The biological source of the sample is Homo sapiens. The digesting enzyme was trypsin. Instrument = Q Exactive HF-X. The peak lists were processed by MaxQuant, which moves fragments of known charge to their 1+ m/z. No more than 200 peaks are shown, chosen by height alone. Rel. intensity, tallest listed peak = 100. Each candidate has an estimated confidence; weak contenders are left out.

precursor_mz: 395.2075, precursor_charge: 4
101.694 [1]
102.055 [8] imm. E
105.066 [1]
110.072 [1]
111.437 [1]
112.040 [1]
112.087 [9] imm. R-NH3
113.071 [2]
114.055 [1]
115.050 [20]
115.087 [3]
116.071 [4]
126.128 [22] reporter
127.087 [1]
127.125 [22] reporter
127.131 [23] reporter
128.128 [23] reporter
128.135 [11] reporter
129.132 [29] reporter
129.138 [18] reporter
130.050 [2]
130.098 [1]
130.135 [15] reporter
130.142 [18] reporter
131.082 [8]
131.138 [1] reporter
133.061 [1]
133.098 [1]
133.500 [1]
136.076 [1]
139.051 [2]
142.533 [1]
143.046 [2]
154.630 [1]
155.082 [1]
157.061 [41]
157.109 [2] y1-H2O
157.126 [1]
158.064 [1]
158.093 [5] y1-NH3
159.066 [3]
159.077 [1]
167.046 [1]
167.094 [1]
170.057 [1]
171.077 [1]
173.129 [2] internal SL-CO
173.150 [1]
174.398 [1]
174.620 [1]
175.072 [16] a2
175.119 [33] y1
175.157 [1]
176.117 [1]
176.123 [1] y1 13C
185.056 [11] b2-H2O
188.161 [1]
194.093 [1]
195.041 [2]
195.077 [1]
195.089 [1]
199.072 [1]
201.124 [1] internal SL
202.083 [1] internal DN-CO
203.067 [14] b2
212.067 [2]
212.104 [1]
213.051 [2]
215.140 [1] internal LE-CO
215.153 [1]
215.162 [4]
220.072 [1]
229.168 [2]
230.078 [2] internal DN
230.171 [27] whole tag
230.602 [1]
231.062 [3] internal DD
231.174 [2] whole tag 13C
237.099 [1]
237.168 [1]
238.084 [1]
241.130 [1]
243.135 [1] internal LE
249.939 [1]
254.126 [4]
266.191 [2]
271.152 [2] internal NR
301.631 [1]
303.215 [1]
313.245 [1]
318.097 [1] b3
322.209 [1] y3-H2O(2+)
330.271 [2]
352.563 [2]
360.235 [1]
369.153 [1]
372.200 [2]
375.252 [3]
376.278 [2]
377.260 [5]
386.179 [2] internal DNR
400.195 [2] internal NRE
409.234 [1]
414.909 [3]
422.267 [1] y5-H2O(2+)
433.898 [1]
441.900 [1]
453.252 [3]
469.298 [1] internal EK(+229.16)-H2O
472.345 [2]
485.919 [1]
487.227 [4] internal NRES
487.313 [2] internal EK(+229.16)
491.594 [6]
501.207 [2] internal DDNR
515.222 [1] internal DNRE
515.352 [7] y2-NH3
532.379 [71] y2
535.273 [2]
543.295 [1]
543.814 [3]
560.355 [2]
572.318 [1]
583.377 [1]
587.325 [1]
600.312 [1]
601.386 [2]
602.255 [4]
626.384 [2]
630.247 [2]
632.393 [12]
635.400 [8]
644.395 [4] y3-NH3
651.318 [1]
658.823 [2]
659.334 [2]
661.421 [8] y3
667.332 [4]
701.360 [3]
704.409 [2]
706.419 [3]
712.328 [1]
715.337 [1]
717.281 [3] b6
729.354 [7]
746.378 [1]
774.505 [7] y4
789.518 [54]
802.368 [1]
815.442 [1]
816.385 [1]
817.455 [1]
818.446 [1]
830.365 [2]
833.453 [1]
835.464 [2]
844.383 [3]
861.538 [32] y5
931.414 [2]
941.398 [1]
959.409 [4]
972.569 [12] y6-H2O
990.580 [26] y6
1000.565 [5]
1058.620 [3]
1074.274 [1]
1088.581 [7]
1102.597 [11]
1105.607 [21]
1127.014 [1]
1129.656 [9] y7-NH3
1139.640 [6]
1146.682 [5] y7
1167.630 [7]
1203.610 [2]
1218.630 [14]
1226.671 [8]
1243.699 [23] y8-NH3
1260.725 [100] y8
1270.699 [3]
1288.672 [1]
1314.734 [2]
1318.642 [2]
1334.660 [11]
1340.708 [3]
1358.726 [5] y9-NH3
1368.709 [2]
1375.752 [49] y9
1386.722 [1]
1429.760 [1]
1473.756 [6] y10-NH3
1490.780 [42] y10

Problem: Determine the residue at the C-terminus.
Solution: It is arginine (R).

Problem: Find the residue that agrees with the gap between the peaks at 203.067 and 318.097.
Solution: Observed 115.030, residue mass 115.027, matched to aspartate (D).

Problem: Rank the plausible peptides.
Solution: SDDNRESLEK(+229.16)R
Match confidence: 0.99

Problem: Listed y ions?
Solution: y1, y2, y3, y4, y5, y6, y7, y8, y9 and y10.

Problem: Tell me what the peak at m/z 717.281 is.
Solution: The peak at m/z 717.281 belongs to b6, i.e. the first 6 residues (SDDNRE), charge 1+.

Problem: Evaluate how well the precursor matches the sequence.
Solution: theoretical_mz=395.2075; error=+0.1 ppm.